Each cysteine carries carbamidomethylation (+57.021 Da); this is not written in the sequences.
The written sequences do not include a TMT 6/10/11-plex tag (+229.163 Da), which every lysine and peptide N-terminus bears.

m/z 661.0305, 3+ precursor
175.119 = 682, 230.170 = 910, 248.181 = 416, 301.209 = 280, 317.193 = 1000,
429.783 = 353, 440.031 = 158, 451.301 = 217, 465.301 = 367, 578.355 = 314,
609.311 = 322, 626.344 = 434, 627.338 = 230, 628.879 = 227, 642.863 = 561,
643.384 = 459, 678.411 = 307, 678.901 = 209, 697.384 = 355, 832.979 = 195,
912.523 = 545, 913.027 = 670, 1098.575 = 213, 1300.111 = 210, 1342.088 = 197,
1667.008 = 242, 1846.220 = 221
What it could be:
* AAEKAPEEAPPDAAR - 99%
Mods: only the fixed ones
Monoisotopic mass: 1980.0682 Da
Mass error: +0.7 ppm
Matched intensity: 69%
Bond coverage: 8 of 14
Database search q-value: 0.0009
Protein match: Protein lin-28 homolog A (Lin28a, Q8K3Y3)
Stretches of unproven order: A2-K4, P6-E7, P10-D12
Ion assignments: 175.12 [y1], 230.17 [whole tag], 301.21 [b1], 317.19 [y3], 429.78 [b4(2+)], 465.30 [b5(2+)], 578.36 [b7(2+)], 609.31 [y6-NH3], 626.34 [y6], 627.34 [y6 isotope], 642.86 [b8(2+)], 678.41 [b9(2+)], 678.90 [b9(2+) isotope], 697.38 [y7], 832.98 [b12(2+)], 912.52 [b5-NH3]

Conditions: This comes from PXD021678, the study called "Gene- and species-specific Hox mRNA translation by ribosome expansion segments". Sample species: Mus musculus. The sample: strain: FVB; material: embryo lysate; time: embryonic day 11.5; extract: 4xS1m aptamer RNA pulldown, RNase A eluate. Proteins were digested with trypsin. Acquisition: HCD on LTQ Orbitrap Elite.